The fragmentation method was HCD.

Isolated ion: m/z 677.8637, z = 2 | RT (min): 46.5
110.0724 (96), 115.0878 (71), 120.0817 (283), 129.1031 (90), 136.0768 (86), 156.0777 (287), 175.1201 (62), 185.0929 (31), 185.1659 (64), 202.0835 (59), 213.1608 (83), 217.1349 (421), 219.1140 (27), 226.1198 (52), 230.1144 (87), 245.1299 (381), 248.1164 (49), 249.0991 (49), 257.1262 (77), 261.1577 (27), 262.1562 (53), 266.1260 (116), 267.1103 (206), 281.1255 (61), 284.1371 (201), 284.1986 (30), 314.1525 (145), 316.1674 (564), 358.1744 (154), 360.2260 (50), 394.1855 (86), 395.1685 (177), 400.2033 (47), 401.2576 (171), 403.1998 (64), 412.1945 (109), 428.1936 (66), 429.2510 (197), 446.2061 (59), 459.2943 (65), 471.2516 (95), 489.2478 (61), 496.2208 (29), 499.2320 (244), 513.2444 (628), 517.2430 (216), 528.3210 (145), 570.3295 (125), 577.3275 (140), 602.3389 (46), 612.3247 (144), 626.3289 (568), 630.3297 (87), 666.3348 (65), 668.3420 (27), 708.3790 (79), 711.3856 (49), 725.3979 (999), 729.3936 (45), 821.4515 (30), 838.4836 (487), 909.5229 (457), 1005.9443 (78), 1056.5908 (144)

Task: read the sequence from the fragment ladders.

From precursor m/z 677.8637 and charge 2+, the neutral mass comes to 1353.713 Da.

y series, C-terminal residue first, counted from water plus a proton (19.018):
y1 156.0777: +137.0599 = H
y2 284.1371: +128.0594 = Q
y3 412.1945: +128.0574 = Q
y4 513.2444: +101.0499 = T
y5 626.3289: +113.0845 = L/I
y6 725.3979: +99.0690 = V
y7 838.4836: +113.0857 = L/I
y8 909.5229: +71.0393 = A
y9 1056.5908: +147.0679 = F
Whole peptide (MH+) minus the last y ion: 298.13 = an unread stretch

Beginning at a proton (1.007), read the b ions from the N-terminus:
b(n) 202.0835: +201.0762 = a mass that would fit N + S
b(n) 446.2061: +244.1226 = a mass that would fit F + P, or L/I + M
b(n) 517.2430: +71.0369 = A
b(n) 630.3297: +113.0867 = L/I
b(n) 729.3936: +99.0639 = V

Across the two ladders, b 202.0835 to the complement of y 1056.5908: 97.05 = P

Partial sequence: <201.0762>PFALVLTQQH. Mass does not tell L from I, so L stands for either.

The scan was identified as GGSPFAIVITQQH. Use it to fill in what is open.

201.0762 Da is GGS, whose residues add up to 201.075.
The peptide's calculated mass is 1353.704 Da.

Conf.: 0.99
Annotation: 156.0777 -> y1 | 284.1371 -> y2 | 412.1945 -> y3 | 513.2444 -> y4 | 626.3289 -> y5 | 725.3979 -> y6 | 838.4836 -> y7 | 909.5229 -> y8 | 1056.5908 -> y9 | 577.3275 -> y10^2 | 202.0835 -> b3 | 446.2061 -> b5 | 517.2430 -> b6 | 630.3297 -> b7 | 729.3936 -> b8 | 266.1260 -> y2-18 | 267.1103 -> y2-17 | 394.1855 -> y3-18 | 395.1685 -> y3-17 | 496.2208 -> y4-17 | 708.3790 -> y6-17 | 821.4515 -> y7-17 | 281.1255 -> b4-18 | 428.1936 -> b5-18 | 499.2320 -> b6-18 | 711.3856 -> b8-18 | 489.2478 -> a6 | 185.0929 -> internal-SP | 185.1659 -> internal-IV-28 | 213.1608 -> internal-IV | 217.1349 -> internal-PF-28 | 219.1140 -> internal-FA | 230.1144 -> internal-TQ | 245.1299 -> internal-PF | 257.1262 -> internal-QQ | 284.1986 -> internal-AIV | 316.1674 -> internal-PFA | 358.1744 -> internal-TQQ | 403.1998 -> internal-SPFA | 429.2510 -> internal-PFAI | 528.3210 -> internal-PFAIV | 110.0724 -> imm H | 120.0817 -> imm F